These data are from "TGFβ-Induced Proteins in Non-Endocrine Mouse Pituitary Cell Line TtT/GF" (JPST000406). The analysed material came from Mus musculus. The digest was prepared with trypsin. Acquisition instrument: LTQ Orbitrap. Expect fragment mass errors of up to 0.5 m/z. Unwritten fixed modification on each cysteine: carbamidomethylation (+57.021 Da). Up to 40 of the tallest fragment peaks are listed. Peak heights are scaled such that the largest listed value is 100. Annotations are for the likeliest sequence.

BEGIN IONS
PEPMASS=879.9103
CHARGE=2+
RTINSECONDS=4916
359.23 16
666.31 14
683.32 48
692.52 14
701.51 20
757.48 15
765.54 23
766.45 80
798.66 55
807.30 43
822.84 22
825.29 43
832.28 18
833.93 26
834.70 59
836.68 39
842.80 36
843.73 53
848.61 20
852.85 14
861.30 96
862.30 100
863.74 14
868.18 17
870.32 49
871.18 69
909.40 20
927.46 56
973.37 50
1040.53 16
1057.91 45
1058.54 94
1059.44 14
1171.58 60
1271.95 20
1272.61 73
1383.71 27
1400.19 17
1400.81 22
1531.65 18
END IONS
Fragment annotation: 683.32 [y5] | 798.66 [y6] | 927.46 [y7] | 1058.54 [y8] | 1171.58 [y9] | 1272.61 [y10] | 1400.81 [y11] | 1531.65 [y12] | 766.45 [y12^2] | 822.84 [y13^2] | 359.23 [b3] | 701.51 [b6] | 832.28 [b7] | 666.31 [y5-NH3] | 909.40 [y7-H2O] | 1040.53 [y8-H2O] | 1383.71 [y11-NH3] | 757.48 [y12-H2O^2] | 871.18 [prec-H2O^2] | 1059.44 [y8 isotope]
Best match: NLMQTLMEDYETHK[Label:13C(6)] (99%)
Modifications: a heavy SILAC label on K14
Molecular formula: C68[13C]6H117N19O26S2
Precursor mass error: +0.0 ppm
Share of listed intensity explained: 49%
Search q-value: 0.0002
Observed mass: 1757.806 Da
Residues the ladder does not order: Y10-K14